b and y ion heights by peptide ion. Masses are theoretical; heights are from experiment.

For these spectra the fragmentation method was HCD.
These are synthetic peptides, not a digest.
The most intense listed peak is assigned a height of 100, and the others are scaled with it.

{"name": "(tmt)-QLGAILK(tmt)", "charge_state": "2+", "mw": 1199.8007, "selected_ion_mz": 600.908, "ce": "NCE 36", "mz": [358.229,376.276,471.313,489.360,528.334,599.371,602.444,673.481,712.456,730.502,825.540,843.586], "intensity": [100.0,52.0,38.0,52.0,23.0,49.0,27.0,14.0,48.0,72.0,25.0,71.0], "assignment": ["b(1)+","y(1)+","b(2)+","y(2)+","b(3)+","b(4)+","y(3)+","y(4)+","b(5)+","y(5)+","b(6)+","y(6)+"]}

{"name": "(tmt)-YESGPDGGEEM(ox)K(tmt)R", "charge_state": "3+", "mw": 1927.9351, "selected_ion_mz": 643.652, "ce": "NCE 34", "mz": [175.119,266.692,340.210,393.234,404.731,522.276,526.274,609.308,660.824,666.330,704.340,768.862,877.919,878.409,1121.495], "intensity": [12.5,8.3,8.3,12.5,16.7,20.8,100.0,8.3,4.2,12.5,8.3,4.2,4.2,45.8,4.2], "assignment": ["y(1)+","y(2)++","y(3)++","b(1)+","y(4)++","b(2)+","y(7)++","b(3)+","y(10)++","b(4)+","y(11)++","y(12)++","b(12)++","b(6)+","b(9)+"]}

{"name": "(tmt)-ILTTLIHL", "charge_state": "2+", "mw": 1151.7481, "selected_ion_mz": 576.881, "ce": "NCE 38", "mz": [269.161,343.254,382.245,456.338,511.334,557.386,658.434,771.518,884.602], "intensity": [100.0,17.0,6.0,13.0,5.0,16.0,65.0,91.0,48.0], "assignment": ["y(2)+","b(1)+","y(3)+","b(2)+","b(7)++","b(3)+","b(4)+","b(5)+","b(6)+"]}

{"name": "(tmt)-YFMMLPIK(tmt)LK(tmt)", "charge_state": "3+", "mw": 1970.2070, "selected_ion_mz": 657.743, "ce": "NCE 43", "mz": [376.276,393.234,423.812,480.355,489.360,528.881,540.302,585.423,650.943,671.342,716.463,741.935,789.998,802.383,846.618,915.467,959.702,1056.755,1125.604,1169.839,1300.879], "intensity": [80.0,80.0,15.0,3.0,52.0,80.0,75.0,14.0,9.0,100.0,7.0,11.0,8.0,92.0,19.0,43.0,8.0,52.0,4.0,6.0,3.0], "assignment": ["y(1)+","b(1)+","y(3)++","y(4)++","y(2)+","y(5)++","b(2)+","y(6)++","y(7)++","b(3)+","y(8)++","b(8)++","y(9)++","b(4)+","y(3)+","b(5)+","y(4)+","y(5)+","b(7)+","y(6)+","y(7)+"]}

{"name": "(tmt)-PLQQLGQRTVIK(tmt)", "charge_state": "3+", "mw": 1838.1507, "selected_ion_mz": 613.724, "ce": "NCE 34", "mz": [376.276,440.307,489.360,568.366,575.848,588.428,689.476,696.424,700.433,809.508], "intensity": [100.0,25.0,75.0,50.0,50.0,50.0,50.0,50.0,25.0,25.0], "assignment": ["y(1)+","b(2)+","y(2)+","b(3)+","b(8)++","y(3)+","y(4)+","b(4)+","y(10)++","b(5)+"]}

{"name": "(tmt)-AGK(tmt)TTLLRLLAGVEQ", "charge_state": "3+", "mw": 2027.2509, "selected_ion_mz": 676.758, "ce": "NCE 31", "mz": [147.076,276.119,799.032,827.543,877.077,941.598], "intensity": [80.0,20.0,20.0,40.0,80.0,100.0], "assignment": ["y(1)+","y(2)+","b(11)++","b(12)++","b(13)++","b(14)++"]}

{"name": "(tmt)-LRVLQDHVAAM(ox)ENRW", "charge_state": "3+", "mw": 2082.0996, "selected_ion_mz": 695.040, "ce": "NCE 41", "mz": [205.097,250.181,343.254,356.258,361.198,420.287,475.241,477.800,499.355,546.330,595.864,604.284,631.383,666.901,711.508,839.566,893.393,954.593,1091.652], "intensity": [3.0,3.0,2.0,1.0,1.0,5.0,10.0,100.0,1.0,32.0,7.0,3.0,5.0,2.0,1.0,1.0,2.0,6.0,1.0], "assignment": ["y(1)+","b(2)++","b(1)+","b(4)++","y(2)+","b(5)++","y(3)+","b(6)++","b(2)+","b(7)++","b(8)++","y(4)+","b(9)++","b(10)++","b(4)+","b(5)+","y(7)+","b(6)+","b(7)+"]}

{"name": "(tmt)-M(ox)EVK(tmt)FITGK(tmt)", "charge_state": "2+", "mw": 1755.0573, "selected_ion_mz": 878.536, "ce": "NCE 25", "mz": [376.276,377.206,433.297,506.248,534.345,605.317,625.915,647.429,662.391,690.437,794.497,962.575,1109.643,1151.755,1222.727,1250.824,1323.775,1379.866], "intensity": [53.0,25.0,77.0,34.0,100.0,34.0,58.0,51.0,24.0,25.0,64.0,35.0,23.0,61.0,65.0,30.0,21.0,27.0], "assignment": ["y(1)+","b(1)+","y(2)+","b(2)+","y(3)+","b(3)+","y(7)++","y(4)+","b(7)++","y(8)++","y(5)+","b(4)+","b(5)+","y(6)+","b(6)+","y(7)+","b(7)+","y(8)+"]}

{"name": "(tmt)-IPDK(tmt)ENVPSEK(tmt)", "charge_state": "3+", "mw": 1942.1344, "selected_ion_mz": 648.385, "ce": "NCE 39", "mz": [343.254,345.205,376.276,505.318,521.321,555.334,578.342,592.350,627.877,689.403,694.911,719.919,752.425,784.440,788.472,800.951,902.514,1031.557,1155.677,1254.746], "intensity": [100.0,10.0,29.0,9.0,10.0,23.0,49.0,13.0,16.0,83.0,26.0,1.0,2.0,2.0,6.0,52.0,4.0,2.0,2.0,1.0], "assignment": ["b(1)+","y(4)++","y(1)+","y(2)+","b(5)++","b(3)+","b(6)++","y(3)+","b(7)++","y(4)+","y(8)++","b(9)++","y(9)++","b(10)++","y(5)+","y(10)++","y(6)+","y(7)+","b(6)+","b(7)+"]}

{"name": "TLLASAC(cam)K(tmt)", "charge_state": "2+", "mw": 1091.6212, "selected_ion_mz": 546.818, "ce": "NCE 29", "mz": [215.139,328.223,347.691,376.276,383.210,399.260,439.752,536.306,607.344,694.376,765.413,878.497], "intensity": [86.0,45.0,11.0,30.0,3.0,10.0,15.0,69.0,47.0,100.0,84.0,27.0], "assignment": ["b(2)+","b(3)+","y(4)++","y(1)+","y(5)++","b(4)+","y(6)++","y(2)+","y(3)+","y(4)+","y(5)+","y(6)+"]}